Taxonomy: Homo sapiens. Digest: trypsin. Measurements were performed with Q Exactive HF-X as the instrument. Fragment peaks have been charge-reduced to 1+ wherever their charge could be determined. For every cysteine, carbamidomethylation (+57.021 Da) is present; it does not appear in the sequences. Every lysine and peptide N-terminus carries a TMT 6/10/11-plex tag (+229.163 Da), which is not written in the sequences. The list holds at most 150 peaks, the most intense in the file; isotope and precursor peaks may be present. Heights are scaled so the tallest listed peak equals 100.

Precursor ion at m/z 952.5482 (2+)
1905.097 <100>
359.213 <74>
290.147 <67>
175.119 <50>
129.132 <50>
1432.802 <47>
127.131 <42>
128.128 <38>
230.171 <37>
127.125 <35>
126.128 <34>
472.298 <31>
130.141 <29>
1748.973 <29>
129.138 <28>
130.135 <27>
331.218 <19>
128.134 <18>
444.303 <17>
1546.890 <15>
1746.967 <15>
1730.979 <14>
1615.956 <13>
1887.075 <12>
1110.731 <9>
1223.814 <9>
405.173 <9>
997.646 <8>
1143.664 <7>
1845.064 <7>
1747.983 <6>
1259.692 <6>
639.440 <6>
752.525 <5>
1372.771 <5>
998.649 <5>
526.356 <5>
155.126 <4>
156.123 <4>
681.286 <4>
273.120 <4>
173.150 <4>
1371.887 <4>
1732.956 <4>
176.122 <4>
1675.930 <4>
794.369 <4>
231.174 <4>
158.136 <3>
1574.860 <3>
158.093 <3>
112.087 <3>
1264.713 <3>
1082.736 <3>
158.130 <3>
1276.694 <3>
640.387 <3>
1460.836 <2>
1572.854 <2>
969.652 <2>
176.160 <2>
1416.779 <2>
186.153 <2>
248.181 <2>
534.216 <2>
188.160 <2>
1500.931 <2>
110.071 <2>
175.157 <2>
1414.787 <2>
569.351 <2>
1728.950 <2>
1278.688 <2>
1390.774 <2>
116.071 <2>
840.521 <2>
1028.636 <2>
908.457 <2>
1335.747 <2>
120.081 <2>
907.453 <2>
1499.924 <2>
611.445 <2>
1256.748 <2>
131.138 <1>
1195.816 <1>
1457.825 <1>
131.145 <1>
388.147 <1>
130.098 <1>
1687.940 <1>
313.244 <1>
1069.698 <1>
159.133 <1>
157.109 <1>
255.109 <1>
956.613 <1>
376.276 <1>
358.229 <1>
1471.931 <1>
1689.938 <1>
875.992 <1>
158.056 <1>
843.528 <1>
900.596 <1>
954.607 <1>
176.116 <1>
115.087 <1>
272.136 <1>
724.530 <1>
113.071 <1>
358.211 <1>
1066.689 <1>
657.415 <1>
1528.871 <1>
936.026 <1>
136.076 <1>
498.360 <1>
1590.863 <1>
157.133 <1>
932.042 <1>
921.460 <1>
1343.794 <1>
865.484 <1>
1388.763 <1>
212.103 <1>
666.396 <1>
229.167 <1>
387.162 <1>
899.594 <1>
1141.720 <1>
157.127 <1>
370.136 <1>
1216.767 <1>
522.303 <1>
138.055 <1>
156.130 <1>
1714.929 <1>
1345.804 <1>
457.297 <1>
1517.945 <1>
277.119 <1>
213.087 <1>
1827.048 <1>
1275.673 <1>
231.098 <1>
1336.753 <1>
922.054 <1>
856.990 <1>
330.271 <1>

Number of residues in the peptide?
Number of residues: 12.

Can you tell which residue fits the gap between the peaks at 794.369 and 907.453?
A difference of 113.084 is observed; it matches leucine or isoleucine (L/I), residue mass 113.084.

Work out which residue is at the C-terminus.
R, that is, arginine.

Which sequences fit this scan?
EIPAKIIFEDDR
Match confidence: 0.99

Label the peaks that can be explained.
359.213: b(1) | 290.147: y(2) | 175.119: y(1) | 129.132: tag reporter | 1432.802: y(10) | 127.131: tag reporter | 128.128: tag reporter | 230.171: intact tag | 127.125: tag reporter | 126.128: tag reporter | 472.298: b(2) | 130.141: tag reporter | 129.138: tag reporter | 130.135: tag reporter | 331.218: a(1) | 128.134: tag reporter | 444.303: a(2) | 1110.731: b(6) | 1223.814: b(7) | 405.173: y(3) | 997.646: b(5) | 639.440: internal-IPAK | 752.525: internal-PAKII | 998.649: b(5) 13C | 526.356: internal-PAK | 681.286: y(5) | 273.120: y(2)-NH3 | 176.122: y(1) 13C | 794.369: y(6) | 231.174: intact tag 13C | 158.093: y(1)-NH3 | 112.087: immonium R-NH3 | 1264.713: y(8) | 1082.736: a(6) | 640.387: b(4) | 969.652: a(5) | 534.216: y(4) | 1500.931: b(9) 13C | 1414.787: y(10)-H2O | 569.351: b(3) | 908.457: y(7) 13C | 1335.747: y(9) | 120.081: immonium F | 907.453: y(7) | 1499.924: b(9) | 131.138: tag reporter | 1195.816: a(7) | 131.145: tag reporter | 388.147: y(3)-NH3 | 157.109: y(1)-H2O | 1471.931: a(9) | 272.136: y(2)-H2O | 1528.871: y(11)-NH3 | 387.162: y(3)-H2O | 899.594: internal-PAKIIF | 277.119: internal-FE | 1336.753: y(9) 13C

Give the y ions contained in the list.
y1, y2, y3, y4, y5, y6, y7, y8, y9 and y10.